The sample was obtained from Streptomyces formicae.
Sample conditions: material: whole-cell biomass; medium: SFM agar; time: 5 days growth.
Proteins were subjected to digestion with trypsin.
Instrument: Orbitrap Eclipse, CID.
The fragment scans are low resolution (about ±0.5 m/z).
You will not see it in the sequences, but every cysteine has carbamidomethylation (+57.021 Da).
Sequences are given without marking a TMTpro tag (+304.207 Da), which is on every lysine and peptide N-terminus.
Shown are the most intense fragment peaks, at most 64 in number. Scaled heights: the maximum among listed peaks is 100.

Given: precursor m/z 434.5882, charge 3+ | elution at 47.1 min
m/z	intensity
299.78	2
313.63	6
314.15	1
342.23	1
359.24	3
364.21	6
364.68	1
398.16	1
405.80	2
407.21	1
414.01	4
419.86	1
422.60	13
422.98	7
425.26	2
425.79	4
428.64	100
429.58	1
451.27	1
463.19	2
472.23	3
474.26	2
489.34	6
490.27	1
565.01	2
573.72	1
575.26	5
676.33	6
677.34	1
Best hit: LAHTTDLAR (99%)
PTMs: only the fixed ones
Calculated mass: 1300.7424 Da
Precursor mass error: +0.3 ppm
Intensity explained: 73%
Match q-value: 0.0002
From protein: Xylose isomerase-like TIM barrel domain-containing protein (KY5_6938, A0A291QKC0)
Taxon: Streptomyces formicae
Peak assignments: 359.24 (y3 +LAR) | 575.26 (y5 +TD) | 676.33 (y6 +T) | 489.34 (b2 +LA) | 313.63 (b3²⁺ +H) | 364.21 (b4²⁺ +T) | 472.23 (b6²⁺ +TD) | 428.64 (p-H2O³⁺) | 490.27 (b2 13C) | 677.34 (y6 13C)